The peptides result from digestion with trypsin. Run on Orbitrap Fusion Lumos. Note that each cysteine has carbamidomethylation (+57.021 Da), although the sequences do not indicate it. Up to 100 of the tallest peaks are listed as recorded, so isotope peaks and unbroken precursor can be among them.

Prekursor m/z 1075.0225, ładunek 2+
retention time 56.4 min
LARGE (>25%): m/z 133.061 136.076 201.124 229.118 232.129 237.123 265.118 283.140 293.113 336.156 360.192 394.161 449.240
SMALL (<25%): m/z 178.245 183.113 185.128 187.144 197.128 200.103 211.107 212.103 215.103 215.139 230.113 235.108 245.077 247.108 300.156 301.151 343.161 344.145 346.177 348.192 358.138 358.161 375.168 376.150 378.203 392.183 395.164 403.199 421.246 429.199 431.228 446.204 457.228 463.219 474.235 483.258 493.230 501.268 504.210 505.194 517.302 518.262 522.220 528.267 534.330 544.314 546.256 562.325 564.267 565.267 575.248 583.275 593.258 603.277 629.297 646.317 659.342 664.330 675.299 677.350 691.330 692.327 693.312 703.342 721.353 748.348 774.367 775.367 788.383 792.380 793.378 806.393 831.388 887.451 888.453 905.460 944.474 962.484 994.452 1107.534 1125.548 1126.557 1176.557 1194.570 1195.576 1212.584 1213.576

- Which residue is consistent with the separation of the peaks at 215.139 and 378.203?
  Between the peaks lies a gap of 163.064, matching tyrosine (Y), for which the residue mass is 163.063.

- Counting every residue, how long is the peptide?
  19 amino acid residues.

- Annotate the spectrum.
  [(133.06, "y1"), (232.13, "y2"), (215.14, "b2"), (378.20, "b3"), (449.24, "b4"), (562.33, "b5"), (677.35, "b6"), (806.39, "b7"), (905.46, "b8"), (962.48, "b9"), (1125.55, "b10"), (1212.58, "b11"), (215.10, "y2-NH3"), (343.16, "y3-H2O"), (344.15, "y3-NH3"), (197.13, "b2-H2O"), (360.19, "b3-H2O"), (431.23, "b4-H2O"), (544.31, "b5-H2O"), (659.34, "b6-H2O"), (788.38, "b7-H2O"), (887.45, "b8-H2O"), (944.47, "b9-H2O"), (1107.53, "b10-H2O"), (1194.57, "b11-H2O"), (187.14, "a2"), (421.25, "a4"), (534.33, "a5"), (283.14, "int AQT-H2O"), (300.16, "int ALD"), (301.15, "int AQT"), (336.16, "int TYA"), (348.19, "int YAL"), (358.16, "int LDE"), (376.15, "int TYE-H2O"), (392.18, "int YEV"), (394.16, "int TYE"), (429.20, "int ALDE"), (457.23, "int LDEV"), (463.22, "int YALD"), (493.23, "int TYEV"), (522.22, "int QTYE"), (136.08, "imm(Y)"), (395.16, "int TYE iso1"), (888.45, "b8-H2O iso1"), (1126.56, "b10 iso1"), (1195.58, "b11-H2O iso1")]

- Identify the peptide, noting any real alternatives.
  1. LTYALDEVGYSIAQTYEVN, 99%

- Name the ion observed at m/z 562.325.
  Identity of m/z 562.325: b5 - the first 5 residues (LTYAL), charge 1+.

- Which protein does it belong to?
  MotA/TolQ/ExbB proton channel family protein (CLI71_07610, A0A0H5B5E1), residues 256 to 274; number of other genes with the same peptide: 1.

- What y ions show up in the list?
  y1 and y2.

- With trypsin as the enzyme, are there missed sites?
  Zero.